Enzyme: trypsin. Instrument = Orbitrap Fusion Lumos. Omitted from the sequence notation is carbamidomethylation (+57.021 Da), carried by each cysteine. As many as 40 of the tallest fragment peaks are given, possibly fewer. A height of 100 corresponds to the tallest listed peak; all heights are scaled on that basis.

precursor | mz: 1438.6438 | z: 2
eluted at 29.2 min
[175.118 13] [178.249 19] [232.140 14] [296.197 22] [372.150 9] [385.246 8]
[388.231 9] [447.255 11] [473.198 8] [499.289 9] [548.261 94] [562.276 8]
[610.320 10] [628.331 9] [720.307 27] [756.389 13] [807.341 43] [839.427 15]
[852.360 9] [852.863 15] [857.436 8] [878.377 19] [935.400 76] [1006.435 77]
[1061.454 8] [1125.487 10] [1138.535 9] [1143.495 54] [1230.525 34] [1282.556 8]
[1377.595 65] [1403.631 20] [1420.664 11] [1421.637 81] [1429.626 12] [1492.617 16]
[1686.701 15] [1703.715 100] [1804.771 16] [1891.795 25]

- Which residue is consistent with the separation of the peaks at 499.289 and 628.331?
  Gap: 129.042 | Match: glutamate (E) | Residue mass: 129.043

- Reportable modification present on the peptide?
  Yes, it bears deamidation on N14.

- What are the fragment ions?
  175.118 = y1 | 232.140 = y2 | 388.231 = y4 | 548.261 = y5 | 720.307 = y7 | 807.341 = y8 | 878.377 = y9 | 935.400 = y10 | 1006.435 = y11 | 1143.495 = y12 | 1230.525 = y13 | 1377.595 = y14 | 1492.617 = y15 | 1703.715 = y17 | 852.360 = y17++ | 385.246 = b4 | 499.289 = b5 | 628.331 = b6 | 756.389 = b7 | 1125.487 = y12-H2O | 1686.701 = y17-NH3 | 296.197 = b3-H2O | 610.320 = b6-H2O | 1429.626 = p-H2O++ | 372.150 = int NEQ | 852.863 = y17++ isotope

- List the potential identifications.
    VTIANEQMQSAPNN[Deamidated]FSHAGASGDCGVGR - 0.98

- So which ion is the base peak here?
  m/z 1703.715: y17, the last 17 residues (PNNFSHAGASGDCGVGR), charge 1+.

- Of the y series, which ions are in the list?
  y1, y2, y4, y5, y7, y8, y9, y10, y11, y12, y13, y14, y15 and y17.

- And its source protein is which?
  Fimbrillin family protein (PIOMA14_I_0379, A0A0S3UHL0), residues 130 to 157.